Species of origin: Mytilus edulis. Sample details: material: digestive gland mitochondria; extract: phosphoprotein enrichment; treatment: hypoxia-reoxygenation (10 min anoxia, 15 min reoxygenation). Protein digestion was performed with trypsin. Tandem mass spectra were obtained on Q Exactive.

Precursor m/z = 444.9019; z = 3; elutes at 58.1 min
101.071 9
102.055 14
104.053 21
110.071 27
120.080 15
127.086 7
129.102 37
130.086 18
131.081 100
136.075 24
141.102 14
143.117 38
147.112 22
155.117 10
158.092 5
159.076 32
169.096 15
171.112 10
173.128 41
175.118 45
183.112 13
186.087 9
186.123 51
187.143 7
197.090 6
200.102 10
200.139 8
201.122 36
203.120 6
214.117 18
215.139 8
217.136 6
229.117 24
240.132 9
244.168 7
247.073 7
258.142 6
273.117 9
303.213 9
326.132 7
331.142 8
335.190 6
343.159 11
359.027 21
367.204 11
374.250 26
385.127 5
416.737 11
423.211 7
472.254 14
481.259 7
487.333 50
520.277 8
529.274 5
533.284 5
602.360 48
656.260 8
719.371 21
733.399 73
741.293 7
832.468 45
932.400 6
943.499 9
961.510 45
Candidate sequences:
#1 SANVEVMDIAKR (99%)
Share of listed intensity explained: 61%
Cleavages seen: 10 of 11
Source protein: Glycine cleavage system P protein (MEDL_18607, A0A8S3R8L1)
Residues: 858-869
Protein's organism: Mytilus edulis
Order taken from the database: S1-A2
Identified fragments:
102.06,E immonium
104.05,M immonium
131.08,a2
158.09,y1-NH3
159.08,b2
175.12,y1
186.09,int. AN
186.12,int. NV-CO
200.14,int. AK
201.12,int. VE-CO
214.12,int. NV
229.12,int. VE
244.17,y4^2
247.07,int. MD
273.12,b3
303.21,y2
343.16,int. NVE
367.20,y6^2
374.25,y3
416.74,y7^2
472.25,y8-H2O^2
481.26,y8^2
487.33,y4
602.36,y5
733.40,y6
832.47,y7
943.50,y8-H2O
961.51,y8